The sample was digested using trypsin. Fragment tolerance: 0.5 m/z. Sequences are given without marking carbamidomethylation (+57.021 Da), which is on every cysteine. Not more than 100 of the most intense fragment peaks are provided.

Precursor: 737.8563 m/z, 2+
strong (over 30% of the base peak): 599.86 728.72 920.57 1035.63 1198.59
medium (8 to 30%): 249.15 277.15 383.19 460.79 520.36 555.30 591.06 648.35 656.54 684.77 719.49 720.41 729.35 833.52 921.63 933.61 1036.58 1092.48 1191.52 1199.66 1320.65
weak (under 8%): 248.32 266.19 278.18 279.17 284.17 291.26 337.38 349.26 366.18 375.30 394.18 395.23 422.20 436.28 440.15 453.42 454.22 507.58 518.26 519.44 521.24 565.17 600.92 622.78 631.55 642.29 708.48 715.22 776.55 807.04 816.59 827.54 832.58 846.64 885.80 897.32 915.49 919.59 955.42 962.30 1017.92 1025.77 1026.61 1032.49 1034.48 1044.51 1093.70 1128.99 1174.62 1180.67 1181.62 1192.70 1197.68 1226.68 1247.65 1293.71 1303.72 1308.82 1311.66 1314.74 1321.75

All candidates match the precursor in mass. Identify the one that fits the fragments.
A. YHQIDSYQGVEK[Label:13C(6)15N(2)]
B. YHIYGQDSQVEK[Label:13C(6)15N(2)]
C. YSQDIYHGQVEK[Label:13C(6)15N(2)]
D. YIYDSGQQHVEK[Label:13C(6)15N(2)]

Which one? D, YIYDSGQQHVEK[Label:13C(6)15N(2)].

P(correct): 0.99
Fragment ions: {"y10++": 599.86, "y10": 1198.59, "y8": 920.57, "prec-H2O++": 728.72, "y9": 1035.63, "y7": 833.52, "y10 iso1": 1199.66, "a2": 249.15, "y10-H2O++": 591.06, "y8++": 460.79, "b10": 1191.52, "y4": 520.36, "y11++": 656.54, "b2": 277.15, "b4": 555.30, "y8 iso1": 921.63, "y9 iso1": 1036.58, "b9": 1092.48, "b11": 1320.65, "y3": 383.19, "y5": 648.35, "b8": 955.42, "y9++": 518.26, "b3": 440.15, "y10-H2O": 1180.67, "b10 iso1": 1192.70, "y6": 776.55, "b11 iso1": 1321.75, "b5": 642.29, "b3-H2O": 422.20, "b10-NH3": 1174.62, "y2": 284.17, "y4 iso1": 521.24, "y2-H2O": 266.19, "y11-H2O": 1293.71}